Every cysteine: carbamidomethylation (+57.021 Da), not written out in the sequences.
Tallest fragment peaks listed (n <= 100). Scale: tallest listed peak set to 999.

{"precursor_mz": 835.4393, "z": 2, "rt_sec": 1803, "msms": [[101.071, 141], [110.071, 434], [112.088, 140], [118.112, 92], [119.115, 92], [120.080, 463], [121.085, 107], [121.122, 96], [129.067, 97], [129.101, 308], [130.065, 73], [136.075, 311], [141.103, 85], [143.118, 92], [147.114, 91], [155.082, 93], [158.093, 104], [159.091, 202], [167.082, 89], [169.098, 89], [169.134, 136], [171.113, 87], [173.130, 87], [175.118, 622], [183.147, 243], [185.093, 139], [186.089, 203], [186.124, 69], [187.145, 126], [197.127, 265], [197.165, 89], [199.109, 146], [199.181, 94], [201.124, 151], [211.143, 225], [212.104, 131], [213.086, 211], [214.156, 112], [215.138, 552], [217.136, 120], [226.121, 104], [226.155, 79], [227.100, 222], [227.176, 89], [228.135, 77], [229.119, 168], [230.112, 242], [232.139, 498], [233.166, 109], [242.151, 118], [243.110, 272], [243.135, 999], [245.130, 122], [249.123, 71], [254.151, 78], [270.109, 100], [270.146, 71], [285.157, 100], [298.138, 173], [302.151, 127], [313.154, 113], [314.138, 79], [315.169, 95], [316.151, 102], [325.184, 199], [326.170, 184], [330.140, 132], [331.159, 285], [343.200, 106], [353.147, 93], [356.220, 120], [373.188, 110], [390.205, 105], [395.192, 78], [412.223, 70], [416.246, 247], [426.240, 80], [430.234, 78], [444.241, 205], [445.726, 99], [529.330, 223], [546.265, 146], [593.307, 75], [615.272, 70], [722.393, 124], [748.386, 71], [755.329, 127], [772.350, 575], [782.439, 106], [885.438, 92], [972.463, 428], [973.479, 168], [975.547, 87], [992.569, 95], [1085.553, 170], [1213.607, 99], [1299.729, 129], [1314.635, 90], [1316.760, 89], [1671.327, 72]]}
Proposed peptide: LELTQISIPEAQGDR, 99%
Modifications: none; Theoretical neutral mass: 1668.8683 Da; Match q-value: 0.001; Neutral mass: 1668.864 Da
Peak annotations: 175.118 = y1, 546.265 = y5, 772.350 = y7, 885.438 = y8, 972.463 = y9, 1085.553 = y10, 1213.607 = y11, 1314.635 = y12, 243.135 = b2, 356.220 = b3, 158.093 = y1-NH3, 330.140 = y3-NH3, 755.329 = y7-NH3, 215.138 = a2, 298.138 = internal PEA, 101.071 = immonium Q, 112.088 = immonium R-NH3

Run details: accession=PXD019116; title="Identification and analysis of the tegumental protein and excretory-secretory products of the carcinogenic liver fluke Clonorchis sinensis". The study's record names Rattus norvegicus and Clonorchis sinensis. Conditions of this sample: time: adult stage. Digest: trypsin. For these measurements the instrument was LTQ Orbitrap Elite.